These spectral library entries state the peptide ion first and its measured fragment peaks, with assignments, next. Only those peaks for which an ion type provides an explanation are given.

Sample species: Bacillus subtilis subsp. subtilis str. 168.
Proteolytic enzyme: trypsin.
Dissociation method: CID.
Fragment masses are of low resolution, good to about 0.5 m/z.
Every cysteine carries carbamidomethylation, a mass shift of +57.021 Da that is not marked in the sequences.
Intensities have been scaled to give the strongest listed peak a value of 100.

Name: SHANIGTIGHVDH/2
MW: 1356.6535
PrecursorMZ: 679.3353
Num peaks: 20
225.1 16 b2
296.2 11 b3
410.3 15 b4
506.2 11 b5-NH3
523.4 41 b5
564.3 36 y5
565.4 12 y5 13C
567.5 10 y11²⁺
670.6 100 precursor-H2O²⁺
776.6 13 b8-H2O
778.5 11 y7
794.6 19 b8
835.4 70 y8
836.5 22 y8 13C
1062.7 17 y10
1087.8 15 b11
1133.6 35 y11
1134.7 27 y11 13C
1202.7 21 b12
1203.8 12 b12 13C
ID confidence: firm

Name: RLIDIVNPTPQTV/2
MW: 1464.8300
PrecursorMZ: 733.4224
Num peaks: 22
426.2 13 y4-H2O
444.2 45 y4
498.4 5 b4
545.3 3 y5
611.5 6 b5
624.4 16 y6-H2O or b11²⁺
642.4 50 y6
643.5 5 y6 13C
666.1 20 b12-H2O²⁺
674.9 29 b12²⁺
710.6 67 b6
711.6 11 b6 13C
724.6 11 precursor-H2O²⁺
738.5 3 y7-H2O
756.4 34 y7
824.6 75 b7
825.6 7 b7 13C
855.4 7 y8
921.7 3 b8
1022.7 100 b9
1023.8 13 b9 13C
1247.9 7 b11
ID confidence: firm